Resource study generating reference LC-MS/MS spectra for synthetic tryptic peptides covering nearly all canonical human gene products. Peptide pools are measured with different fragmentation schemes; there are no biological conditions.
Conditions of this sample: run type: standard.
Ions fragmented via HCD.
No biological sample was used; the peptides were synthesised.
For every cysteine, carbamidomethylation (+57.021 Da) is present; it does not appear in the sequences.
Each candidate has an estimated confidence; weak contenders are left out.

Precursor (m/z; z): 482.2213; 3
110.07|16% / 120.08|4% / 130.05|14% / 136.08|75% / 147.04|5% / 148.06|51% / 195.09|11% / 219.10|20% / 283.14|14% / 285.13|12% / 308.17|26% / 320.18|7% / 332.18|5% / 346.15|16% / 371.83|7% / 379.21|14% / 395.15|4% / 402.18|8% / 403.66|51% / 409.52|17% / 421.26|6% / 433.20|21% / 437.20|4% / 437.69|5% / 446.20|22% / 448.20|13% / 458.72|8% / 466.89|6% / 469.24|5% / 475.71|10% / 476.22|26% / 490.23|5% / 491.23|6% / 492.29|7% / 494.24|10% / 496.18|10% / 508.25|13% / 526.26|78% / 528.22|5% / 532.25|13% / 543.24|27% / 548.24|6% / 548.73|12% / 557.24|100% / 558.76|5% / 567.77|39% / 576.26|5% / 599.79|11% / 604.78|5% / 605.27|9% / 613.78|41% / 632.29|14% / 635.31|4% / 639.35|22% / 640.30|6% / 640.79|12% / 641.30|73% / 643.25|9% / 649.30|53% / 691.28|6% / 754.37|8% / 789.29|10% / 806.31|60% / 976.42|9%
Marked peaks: 110.07: immonium H | 120.08: immonium F | 130.05: y1-H2O+ | 136.08: immonium Y | 148.06: y1+ | 195.09: internal-GH | 219.10: y2+ | 283.14: a2+ | 285.13: internal-FH | 308.17: internal-IGH | 320.18: y6++ | 332.18: y3+ | 346.15: b5++ | 379.21: internal-GHLA | 395.15: b6-NH3++ | 403.66: b6++ | 421.26: internal-IGHL | 448.20: b3+ | 469.24: y4+ | 476.22: precursor-H2O+++ | 490.23: y9-H2O++ | 496.18: internal-HQDD | 508.25: y5-H2O+ | 526.26: y5+ | 528.22: internal-FHQD | 548.24: b9-H2O++ | 548.73: b9-NH3++ | 557.24: b9++ | 558.76: y10-H2O++ | 567.77: y10++ | 576.26: b4+ | 604.78: b10-H2O++ | 605.27: b10-NH3++ | 613.78: b10++ | 632.29: y11-H2O++ | 639.35: y6+ | 640.30: b11-H2O++ | 640.79: b11-NH3++ | 641.30: y11++ | 649.30: b11++ | 691.28: b5+ | 754.37: y7+ | 789.29: b6-NH3+ | 806.31: b6+ | 976.42: b8+
Leading candidate: YFHQDDIGHLAE - secure, 99%
Modifications: none | Molecular formula: C65H89N17O21 | Monoisotopic mass: 1443.6419 Da | Intensity explained: 83% | Observed mass: 1443.642 Da | Stretches of unproven order: none